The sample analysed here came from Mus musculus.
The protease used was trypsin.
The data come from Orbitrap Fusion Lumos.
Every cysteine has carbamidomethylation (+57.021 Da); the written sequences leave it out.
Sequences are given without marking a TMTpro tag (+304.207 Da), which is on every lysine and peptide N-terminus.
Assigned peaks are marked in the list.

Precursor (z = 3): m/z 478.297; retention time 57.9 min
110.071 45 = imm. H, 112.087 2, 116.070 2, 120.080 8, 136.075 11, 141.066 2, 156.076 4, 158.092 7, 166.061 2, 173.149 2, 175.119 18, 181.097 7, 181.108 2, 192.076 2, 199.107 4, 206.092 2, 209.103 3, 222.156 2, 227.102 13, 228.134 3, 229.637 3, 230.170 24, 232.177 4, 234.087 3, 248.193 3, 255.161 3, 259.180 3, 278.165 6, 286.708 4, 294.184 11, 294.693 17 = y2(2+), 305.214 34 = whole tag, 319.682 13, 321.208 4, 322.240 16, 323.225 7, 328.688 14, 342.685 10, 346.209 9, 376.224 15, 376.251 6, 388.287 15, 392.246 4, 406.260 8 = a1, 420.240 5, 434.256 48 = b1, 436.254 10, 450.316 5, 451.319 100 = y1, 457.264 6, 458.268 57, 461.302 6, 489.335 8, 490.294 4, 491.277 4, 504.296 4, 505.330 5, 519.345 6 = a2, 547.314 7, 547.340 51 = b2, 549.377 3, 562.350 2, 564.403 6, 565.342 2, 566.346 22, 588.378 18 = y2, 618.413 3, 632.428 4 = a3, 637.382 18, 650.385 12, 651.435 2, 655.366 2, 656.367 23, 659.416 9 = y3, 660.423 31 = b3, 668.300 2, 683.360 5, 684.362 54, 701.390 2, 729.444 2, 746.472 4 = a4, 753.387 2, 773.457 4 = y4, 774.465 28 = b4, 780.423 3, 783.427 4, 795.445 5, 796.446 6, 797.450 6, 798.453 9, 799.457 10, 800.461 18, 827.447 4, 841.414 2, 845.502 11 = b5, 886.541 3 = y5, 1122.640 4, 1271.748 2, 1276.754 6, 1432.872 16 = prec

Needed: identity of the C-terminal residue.
K, lysine.

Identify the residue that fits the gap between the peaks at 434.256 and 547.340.
Peak-to-peak difference 113.084; matches leucine or isoleucine (L/I), residue mass 113.084.

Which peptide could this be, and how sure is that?
ELLNAHK
Chance of being right: 0.99
Competing matches: none

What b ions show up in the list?
b1, b2, b3, b4 and b5.